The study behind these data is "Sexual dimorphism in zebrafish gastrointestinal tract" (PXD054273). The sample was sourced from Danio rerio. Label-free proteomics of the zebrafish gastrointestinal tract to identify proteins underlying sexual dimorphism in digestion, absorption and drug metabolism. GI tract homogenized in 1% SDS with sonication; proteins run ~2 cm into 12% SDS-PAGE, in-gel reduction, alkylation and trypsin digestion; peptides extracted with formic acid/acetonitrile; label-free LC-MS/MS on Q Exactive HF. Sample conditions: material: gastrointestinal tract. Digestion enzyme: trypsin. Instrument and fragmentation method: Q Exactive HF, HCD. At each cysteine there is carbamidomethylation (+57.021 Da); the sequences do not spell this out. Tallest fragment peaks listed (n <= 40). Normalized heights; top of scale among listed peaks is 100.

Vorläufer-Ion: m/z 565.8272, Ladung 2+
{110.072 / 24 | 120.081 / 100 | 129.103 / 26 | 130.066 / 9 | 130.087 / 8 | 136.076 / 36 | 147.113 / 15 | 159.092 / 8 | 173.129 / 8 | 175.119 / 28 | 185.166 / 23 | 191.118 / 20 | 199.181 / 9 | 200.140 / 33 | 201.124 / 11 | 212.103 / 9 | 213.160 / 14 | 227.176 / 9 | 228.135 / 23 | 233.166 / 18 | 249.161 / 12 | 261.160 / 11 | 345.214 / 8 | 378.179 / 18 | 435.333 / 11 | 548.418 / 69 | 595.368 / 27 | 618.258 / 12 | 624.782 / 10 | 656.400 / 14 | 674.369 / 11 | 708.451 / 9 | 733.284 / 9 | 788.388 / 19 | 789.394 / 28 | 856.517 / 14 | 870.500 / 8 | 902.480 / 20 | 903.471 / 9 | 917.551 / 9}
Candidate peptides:
1. LFAVVHFAAR | toss-up
Precursor neutral mass: 1129.640 Da
Identified fragments:
110.072: imm H
120.081: imm F
175.119: y1
233.166: a2
261.160: b2
870.500: y8